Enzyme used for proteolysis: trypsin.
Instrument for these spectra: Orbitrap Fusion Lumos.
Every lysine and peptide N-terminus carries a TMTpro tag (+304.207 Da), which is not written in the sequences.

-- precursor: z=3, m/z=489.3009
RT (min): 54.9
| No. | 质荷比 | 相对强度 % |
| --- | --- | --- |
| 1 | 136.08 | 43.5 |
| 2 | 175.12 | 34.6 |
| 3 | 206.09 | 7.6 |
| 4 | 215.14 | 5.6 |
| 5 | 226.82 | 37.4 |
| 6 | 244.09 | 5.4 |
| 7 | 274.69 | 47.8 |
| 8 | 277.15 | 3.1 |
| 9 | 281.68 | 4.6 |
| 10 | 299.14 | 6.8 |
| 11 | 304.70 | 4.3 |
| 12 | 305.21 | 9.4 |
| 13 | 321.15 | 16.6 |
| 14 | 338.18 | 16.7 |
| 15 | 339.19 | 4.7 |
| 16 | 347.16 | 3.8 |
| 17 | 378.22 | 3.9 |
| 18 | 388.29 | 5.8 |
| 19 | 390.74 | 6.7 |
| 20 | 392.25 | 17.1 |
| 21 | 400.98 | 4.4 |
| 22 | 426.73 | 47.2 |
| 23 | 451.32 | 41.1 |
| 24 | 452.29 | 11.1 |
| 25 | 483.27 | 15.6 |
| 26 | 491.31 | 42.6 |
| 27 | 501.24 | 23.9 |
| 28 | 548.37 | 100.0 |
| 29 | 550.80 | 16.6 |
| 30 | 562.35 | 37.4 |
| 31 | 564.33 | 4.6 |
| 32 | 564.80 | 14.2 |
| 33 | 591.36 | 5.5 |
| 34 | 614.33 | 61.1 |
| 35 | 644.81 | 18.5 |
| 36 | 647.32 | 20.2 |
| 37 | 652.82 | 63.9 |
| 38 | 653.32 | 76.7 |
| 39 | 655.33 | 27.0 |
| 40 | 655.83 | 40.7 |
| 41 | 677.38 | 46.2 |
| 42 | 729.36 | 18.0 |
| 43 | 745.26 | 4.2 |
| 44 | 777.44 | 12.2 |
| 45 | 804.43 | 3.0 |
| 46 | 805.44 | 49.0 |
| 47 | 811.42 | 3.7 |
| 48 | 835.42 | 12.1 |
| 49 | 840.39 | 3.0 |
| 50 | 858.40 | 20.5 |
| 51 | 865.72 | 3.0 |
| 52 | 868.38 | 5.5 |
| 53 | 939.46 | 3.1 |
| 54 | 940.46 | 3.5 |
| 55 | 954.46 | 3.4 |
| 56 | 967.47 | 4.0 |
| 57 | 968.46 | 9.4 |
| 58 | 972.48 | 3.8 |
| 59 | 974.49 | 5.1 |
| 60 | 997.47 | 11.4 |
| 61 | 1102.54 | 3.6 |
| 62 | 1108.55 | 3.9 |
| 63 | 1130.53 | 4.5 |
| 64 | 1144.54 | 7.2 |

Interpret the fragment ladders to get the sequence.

The neutral mass calculated from the precursor m/z 489.3009 and charge 3+ is 1464.881 Da.

b series, read from the N-terminus, starting from a proton (1.007):
b1 392.25: +391.24 = S with the terminal +304.21
b2 491.31: +99.06 = V
b3 562.35: +71.04 = A
b4 677.38: +115.03 = D
b5 805.44: +128.06 = Q
Going from the last b ion to the whole peptide (MH+ minus water): 642.44 = residues left unassigned

These steps get as far as SVADQ(642.44 Da), leaving the gaps open.

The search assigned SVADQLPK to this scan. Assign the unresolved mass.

The gap of 642.44 is LPK[+304.2071], calculated 642.439.
Peptide mass: 1464.880 Da (calculated).

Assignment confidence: firm, 99%
Matched peaks:
274.69 → y2++
305.21 → whole tag
392.25 → b1
451.32 → y1
491.31 → b2
548.37 → y2
562.35 → b3
677.38 → b4
777.44 → a5
805.44 → b5
Probable co-eluting peptide: FREDLYYR (3+), giving y1 175.12, y2 338.18, y3 501.24, y4 614.33, y5 729.36, y6 858.40